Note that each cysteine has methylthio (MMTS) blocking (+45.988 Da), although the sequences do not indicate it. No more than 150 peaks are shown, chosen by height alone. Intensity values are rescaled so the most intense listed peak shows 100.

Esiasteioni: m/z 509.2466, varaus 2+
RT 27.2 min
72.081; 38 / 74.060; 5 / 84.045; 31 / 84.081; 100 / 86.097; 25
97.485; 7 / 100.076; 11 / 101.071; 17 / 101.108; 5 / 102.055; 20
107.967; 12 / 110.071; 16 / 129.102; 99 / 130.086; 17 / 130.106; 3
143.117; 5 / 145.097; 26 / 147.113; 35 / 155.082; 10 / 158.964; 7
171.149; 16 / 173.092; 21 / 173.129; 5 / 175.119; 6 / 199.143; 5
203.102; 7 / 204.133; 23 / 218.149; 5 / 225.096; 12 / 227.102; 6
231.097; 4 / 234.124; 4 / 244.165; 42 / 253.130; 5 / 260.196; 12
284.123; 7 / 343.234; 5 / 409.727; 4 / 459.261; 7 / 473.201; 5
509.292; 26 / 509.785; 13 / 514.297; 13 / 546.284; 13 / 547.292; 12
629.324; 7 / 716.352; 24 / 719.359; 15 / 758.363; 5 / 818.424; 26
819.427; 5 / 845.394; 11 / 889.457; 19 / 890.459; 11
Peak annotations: 147.113 y1 +K; 244.165 y2 +P; 343.234 y3 +V; 514.297 y5 +GN; 629.324 y6 +D; 716.352 y7 +S; 845.394 y8 +E; 173.092 b2 +AT; 129.102 y1-H2O; 130.086 y1-NH3; 155.082 b2-H2O; 284.123 b3-H2O; 145.097 a2; 72.081 imm(V); 74.060 imm(T); 84.045 imm(E-H2O); 84.081 imm(K-NH3); 101.108 imm(K); 102.055 imm(E); 130.106 y1-H2O 13C
What it could be:
- ATESDGNVPK (99%)
Monoisotopic mass: 1016.4775 Da
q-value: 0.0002
Taxon: Saccharomyces cerevisiae
Measured neutral mass: 1016.479 Da
Stretches of unproven order: A1-T2, G6-N7

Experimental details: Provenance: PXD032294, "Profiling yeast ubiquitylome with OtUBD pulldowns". The sample material stems from Saccharomyces cerevisiae. Sample details: material: whole cell lysate, affinity pulldown eluate; medium: YPD; time: mid-exponential phase. Digestion was done with trypsin. Instrument used: Q Exactive.